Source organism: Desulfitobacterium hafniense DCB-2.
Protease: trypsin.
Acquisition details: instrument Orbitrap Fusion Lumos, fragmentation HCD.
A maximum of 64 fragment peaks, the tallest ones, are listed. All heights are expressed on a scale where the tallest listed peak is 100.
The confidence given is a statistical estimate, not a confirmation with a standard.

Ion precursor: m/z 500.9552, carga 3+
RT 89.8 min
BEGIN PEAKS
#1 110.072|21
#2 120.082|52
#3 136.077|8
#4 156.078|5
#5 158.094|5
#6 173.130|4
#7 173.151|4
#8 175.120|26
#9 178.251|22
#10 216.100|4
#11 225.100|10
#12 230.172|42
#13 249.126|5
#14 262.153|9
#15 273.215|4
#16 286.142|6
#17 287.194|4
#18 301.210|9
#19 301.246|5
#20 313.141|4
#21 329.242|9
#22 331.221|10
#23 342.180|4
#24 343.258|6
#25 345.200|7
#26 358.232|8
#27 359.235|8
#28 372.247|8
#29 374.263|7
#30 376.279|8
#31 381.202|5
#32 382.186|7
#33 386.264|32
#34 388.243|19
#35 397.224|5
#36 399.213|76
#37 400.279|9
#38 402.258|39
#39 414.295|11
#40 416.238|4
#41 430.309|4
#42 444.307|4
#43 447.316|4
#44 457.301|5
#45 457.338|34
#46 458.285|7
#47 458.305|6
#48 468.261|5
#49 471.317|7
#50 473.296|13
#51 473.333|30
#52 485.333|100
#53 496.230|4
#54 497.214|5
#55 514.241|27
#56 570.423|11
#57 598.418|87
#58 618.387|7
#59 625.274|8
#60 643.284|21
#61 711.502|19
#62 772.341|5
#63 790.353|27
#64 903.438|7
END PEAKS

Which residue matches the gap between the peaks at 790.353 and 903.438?
Difference 113.085, in line with leucine or isoleucine (L/I) (residue mass 113.084).

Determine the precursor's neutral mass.
1499.844 Da, from (m/z − 1.00728) × 3.

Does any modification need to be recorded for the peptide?
Yes, it carries a TMT 6/10/11-plex tag on the N-terminus and deamidation on N8.

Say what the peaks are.
m/z 175.12: y1 +R
m/z 262.15: y2 +S
m/z 399.21: y3 +H
m/z 514.24: y4 +N(deam)
m/z 643.28: y5 +E
m/z 790.35: y6 +F
m/z 903.44: y7 +I
m/z 329.24: b1 +(tmt)-V
m/z 386.26: b2 +G
m/z 485.33: b3 +V
m/z 598.42: b4 +L
m/z 711.50: b5 +I
m/z 158.09: y1-NH3
m/z 381.20: y3-H2O
m/z 382.19: y3-NH3
m/z 496.23: y4-H2O
m/z 497.21: y4-NH3
m/z 625.27: y5-H2O
m/z 313.14: y5-H2O(2+)
m/z 772.34: y6-H2O
m/z 301.25: a1
m/z 457.34: a3
m/z 570.42: a4
m/z 225.10: internal HS
m/z 110.07: imm. H
m/z 120.08: imm. F
m/z 230.17: cleaved tag

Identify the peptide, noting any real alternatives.
(tmt)-VGVLIFEN(deam)HSR (prob. 99%)

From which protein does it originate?
Transcriptional regulator (Dhaf_3585, B8FQR5), residues 54 to 64.

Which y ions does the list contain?
y1, y2, y3, y4, y5, y6 and y7.

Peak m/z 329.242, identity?
m/z 329.242 is labelled b1, which refers to the first residue (V), charge 1+.